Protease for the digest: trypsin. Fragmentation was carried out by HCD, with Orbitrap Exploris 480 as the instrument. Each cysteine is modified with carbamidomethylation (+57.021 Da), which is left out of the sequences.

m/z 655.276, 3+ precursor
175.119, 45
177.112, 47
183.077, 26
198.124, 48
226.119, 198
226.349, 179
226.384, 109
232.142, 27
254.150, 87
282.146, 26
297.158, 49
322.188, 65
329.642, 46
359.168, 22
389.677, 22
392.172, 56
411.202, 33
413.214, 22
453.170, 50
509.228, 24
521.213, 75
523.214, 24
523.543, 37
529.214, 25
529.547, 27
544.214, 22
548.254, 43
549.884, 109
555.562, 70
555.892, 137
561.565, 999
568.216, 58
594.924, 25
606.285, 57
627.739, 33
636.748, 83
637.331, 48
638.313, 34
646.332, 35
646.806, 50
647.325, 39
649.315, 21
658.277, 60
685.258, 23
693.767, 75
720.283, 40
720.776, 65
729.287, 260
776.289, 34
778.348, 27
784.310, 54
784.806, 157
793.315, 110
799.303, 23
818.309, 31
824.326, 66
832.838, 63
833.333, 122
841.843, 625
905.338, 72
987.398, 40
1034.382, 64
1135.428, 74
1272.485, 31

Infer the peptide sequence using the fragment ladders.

The precursor appears at m/z 655.276 with charge 3+; its neutral mass is 1962.806 Da.

y series, read from the C-terminus, starting from water plus a proton (19.018):
y1 175.119: +156.101 = R
y2 232.142: +57.023 = G
y3 392.172: +160.030 = C(+57.02)
y4 521.213: +129.041 = E
y5 658.277: +137.064 = H
y6 818.309: +160.032 = C(+57.02)
y7 905.338: +87.029 = S
y8 1034.382: +129.044 = E
y9 1135.428: +101.046 = T
y10 1272.485: +137.057 = H
Intact peptide (MH+) less the final y ion: 691.33 = residues left unassigned

b series | from N-terminus | start H+ (1.007):
b(n) 183.077: +182.070 = residues left unassigned
b(n) 282.146: +99.069 = V

The complement of y 1272.485 lies 410.19 from b 282.146: residues left unassigned

What the steps support is [182.070 Da]V[410.19 Da]HTESCHECGR; they leave the rest open.

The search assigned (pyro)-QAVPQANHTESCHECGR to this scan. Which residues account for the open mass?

(pyro)-QA weighs 182.069, for the gap of 182.070.
PQAN weighs 410.191, for the gap of 410.19.
Calculated mass 1962.806 Da; observed 1962.806 Da.

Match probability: 99%
Peak labels:
ion	m/z
y1	175.119
b2	183.077
internal PQ-CO	198.124
internal PQ	226.119
y2	232.142
a3	254.150
b3	282.146
internal PQA	297.158
y5++	329.642
y3	392.172
internal PQAN	411.202
y7++	453.170
y4	521.213
y14+++	561.565
y9++	568.216
y10-H2O++	627.739
y10++	636.748
y5	658.277
y11-NH3++	685.258
y11++	693.767
y12-H2O++	720.283
y12-NH3++	720.776
y12++	729.287
y13-H2O++	784.310
y13-NH3++	784.806
y13++	793.315
y6	818.309
y14-H2O++	832.838
y14-NH3++	833.333
y14++	841.843
y7	905.338
y8	1034.382
y9	1135.428
y10	1272.485